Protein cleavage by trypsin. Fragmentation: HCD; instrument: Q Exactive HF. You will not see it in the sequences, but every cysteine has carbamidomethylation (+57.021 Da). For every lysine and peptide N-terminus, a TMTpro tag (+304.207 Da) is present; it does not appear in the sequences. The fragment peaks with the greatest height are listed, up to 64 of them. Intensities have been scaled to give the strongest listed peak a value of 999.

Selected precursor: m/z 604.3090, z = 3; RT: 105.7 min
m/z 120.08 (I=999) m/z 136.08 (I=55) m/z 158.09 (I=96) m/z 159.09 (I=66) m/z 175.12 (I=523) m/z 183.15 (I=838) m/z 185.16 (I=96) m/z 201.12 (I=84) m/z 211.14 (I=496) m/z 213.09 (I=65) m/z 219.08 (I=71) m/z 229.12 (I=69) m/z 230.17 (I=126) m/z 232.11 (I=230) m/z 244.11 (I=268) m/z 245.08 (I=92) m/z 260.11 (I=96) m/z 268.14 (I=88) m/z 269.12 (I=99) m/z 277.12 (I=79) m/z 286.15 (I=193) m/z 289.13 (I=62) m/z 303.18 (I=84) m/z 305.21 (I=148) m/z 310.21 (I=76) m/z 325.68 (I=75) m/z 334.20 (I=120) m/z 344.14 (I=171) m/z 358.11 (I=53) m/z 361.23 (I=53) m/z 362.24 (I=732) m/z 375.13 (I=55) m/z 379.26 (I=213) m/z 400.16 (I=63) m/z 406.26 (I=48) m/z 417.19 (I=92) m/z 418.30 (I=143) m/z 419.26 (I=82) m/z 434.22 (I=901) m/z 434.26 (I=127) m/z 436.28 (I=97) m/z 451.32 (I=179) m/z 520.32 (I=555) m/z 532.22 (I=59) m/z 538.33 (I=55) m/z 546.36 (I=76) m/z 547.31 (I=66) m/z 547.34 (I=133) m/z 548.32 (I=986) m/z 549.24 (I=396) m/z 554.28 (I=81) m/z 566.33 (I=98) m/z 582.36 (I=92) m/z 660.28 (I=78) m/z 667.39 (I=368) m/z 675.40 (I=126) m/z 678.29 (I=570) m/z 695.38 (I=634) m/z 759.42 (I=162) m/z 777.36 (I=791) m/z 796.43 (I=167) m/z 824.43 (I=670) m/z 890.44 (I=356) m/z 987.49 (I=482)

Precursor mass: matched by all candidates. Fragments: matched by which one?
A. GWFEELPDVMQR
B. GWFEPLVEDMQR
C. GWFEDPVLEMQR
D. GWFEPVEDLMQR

The answer is GWFEPLVEDMQR, option B. The number of matched b and y ions is 8 for A, 12 for B, 8 for C and 10 for D.

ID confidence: 99%
Interpreted peaks: 120.08 [immonium F], 158.09 [y1-NH3], 159.09 [immonium W], 175.12 [y1], 183.15 [PL-CO internal], 201.12 [VE-CO internal], 211.14 [PL internal], 229.12 [VE internal], 232.11 [MQ-CO internal], 245.08 [ED internal], 260.11 [MQ internal], 277.12 [FE internal], 286.15 [y2-NH3], 303.18 [y2], 305.21 [intact tag], 310.21 [PLV internal], 344.14 [VED internal], 362.24 [b1], 375.13 [DMQ internal], 417.19 [y3-NH3], 434.22 [y3], 520.32 [a2], 532.22 [y4-NH3], 548.32 [b2], 549.24 [y4], 554.28 [PLVED internal], 660.28 [y5-H2O], 667.39 [a3], 678.29 [y5], 695.38 [b3], 777.36 [y6], 796.43 [a4], 824.43 [b4], 890.44 [y7], 987.49 [y8]